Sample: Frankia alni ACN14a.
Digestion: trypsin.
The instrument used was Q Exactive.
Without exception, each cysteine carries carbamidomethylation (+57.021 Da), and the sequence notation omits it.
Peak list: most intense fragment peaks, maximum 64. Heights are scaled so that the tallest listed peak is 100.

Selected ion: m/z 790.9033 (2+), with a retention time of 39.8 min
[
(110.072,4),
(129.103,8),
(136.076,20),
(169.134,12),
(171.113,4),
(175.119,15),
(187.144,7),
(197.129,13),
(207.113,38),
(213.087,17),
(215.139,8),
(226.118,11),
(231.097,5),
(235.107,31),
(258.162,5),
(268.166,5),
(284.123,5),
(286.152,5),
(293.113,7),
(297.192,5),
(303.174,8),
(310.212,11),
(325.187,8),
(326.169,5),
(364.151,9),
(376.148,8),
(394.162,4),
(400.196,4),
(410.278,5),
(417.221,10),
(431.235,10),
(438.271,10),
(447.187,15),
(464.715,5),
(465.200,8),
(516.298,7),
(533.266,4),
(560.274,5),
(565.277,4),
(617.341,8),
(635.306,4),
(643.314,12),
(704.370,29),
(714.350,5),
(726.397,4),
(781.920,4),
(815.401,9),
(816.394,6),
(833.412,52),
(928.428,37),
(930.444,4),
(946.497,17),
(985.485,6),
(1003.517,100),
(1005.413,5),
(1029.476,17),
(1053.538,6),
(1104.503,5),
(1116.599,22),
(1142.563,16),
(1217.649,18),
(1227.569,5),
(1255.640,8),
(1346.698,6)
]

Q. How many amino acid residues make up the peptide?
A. Number of residues: 14.

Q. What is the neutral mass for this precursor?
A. 1579.792 Da, obtained as 2 × (m/z − 1.00728).

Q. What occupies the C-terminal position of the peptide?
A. R (arginine).

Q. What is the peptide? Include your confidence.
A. AYETLGIESTVNQR
Estimated confidence: very high

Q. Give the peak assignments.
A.
175.119,y1
303.174,y2
417.221,y3
617.341,y5
704.370,y6
833.412,y7
946.497,y8
1003.517,y9
1116.599,y10
1217.649,y11
1346.698,y12
235.107,b2
364.151,b3
465.200,b4
635.306,b6
286.152,y2-NH3
400.196,y3-NH3
815.401,y7-H2O
816.394,y7-NH3
447.187,b4-H2O
560.274,b5-H2O
207.113,a2
171.113,int(LG)
187.144,int(TL-CO)
197.129,int(TL-H2O)
213.087,int(ET-H2O)
215.139,int(TL)
231.097,int(ET)
293.113,int(YE)
376.148,int(YET-H2O)
394.162,int(YET)
136.076,Imm-Y